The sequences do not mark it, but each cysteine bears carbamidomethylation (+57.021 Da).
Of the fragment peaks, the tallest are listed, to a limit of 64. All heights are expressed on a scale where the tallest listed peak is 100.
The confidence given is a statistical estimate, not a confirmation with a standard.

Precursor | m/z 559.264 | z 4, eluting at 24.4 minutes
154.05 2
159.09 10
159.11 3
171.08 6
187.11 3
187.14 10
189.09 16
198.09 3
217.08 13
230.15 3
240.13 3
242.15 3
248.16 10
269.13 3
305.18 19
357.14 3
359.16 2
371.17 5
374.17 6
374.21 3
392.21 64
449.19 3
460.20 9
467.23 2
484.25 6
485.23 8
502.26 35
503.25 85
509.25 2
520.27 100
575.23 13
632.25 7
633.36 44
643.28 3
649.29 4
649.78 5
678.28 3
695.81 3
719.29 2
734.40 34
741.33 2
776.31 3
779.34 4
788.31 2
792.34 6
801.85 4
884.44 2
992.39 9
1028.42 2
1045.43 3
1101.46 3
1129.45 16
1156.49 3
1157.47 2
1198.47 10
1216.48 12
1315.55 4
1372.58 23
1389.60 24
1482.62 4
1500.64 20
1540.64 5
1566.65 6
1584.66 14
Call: SEKDDGSSWHSVGQTLQSGTK
Confidence in the match: very high
Lower-ranked matches: none close
PTMs: none
Calculated mass: 2233.0247 Da
Explained intensity: 82%
Bonds covered: 16 of 20
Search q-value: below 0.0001
Protein: Cellular morphogenesis protein (SMACR_00426, A0A8S8ZSJ4)
Precursor neutral mass: 2233.027 Da
Identified fragments: 159.09 -> imm W, 159.11 -> internal SV-CO, 187.11 -> internal SV, 189.09 -> a2, 217.08 -> b2, 230.15 -> y2-H2O, 242.15 -> internal LQ, 248.16 -> y2, 305.18 -> y3, 359.16 -> internal KDD, 374.17 -> internal QSGT, 374.21 -> y4-H2O, 392.21 -> y4, 460.20 -> b4, 502.26 -> y5-H2O, 503.25 -> y5-NH3, 520.27 -> y5, 575.23 -> b5, 632.25 -> b6, 633.36 -> y6, 678.28 -> b13-NH3^2, 719.29 -> b7, 734.40 -> y7, 788.31 -> b8-H2O, 792.34 -> b15-H2O^2, 992.39 -> b9, 1101.46 -> a10, 1129.45 -> b10, 1198.47 -> b11-H2O, 1216.48 -> b11, 1315.55 -> b12, 1372.58 -> b13, 1482.62 -> b14-H2O, 1500.64 -> b14, 1584.66 -> b15-NH3

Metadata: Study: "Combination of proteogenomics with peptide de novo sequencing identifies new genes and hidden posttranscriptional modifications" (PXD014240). The biological material was derived from Sordaria macrospora. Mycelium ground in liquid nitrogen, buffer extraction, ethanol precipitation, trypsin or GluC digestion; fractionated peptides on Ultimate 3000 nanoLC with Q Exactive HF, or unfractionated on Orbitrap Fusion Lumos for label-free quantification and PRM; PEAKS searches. Conditions of this sample: strain: R19027 (wild type); genotype: wild type; genome: PRJNA391581; material: mycelium; time: 7 days; medium: BMM liquid medium; method: trypsin digestion, pH 8. The protease used was trypsin.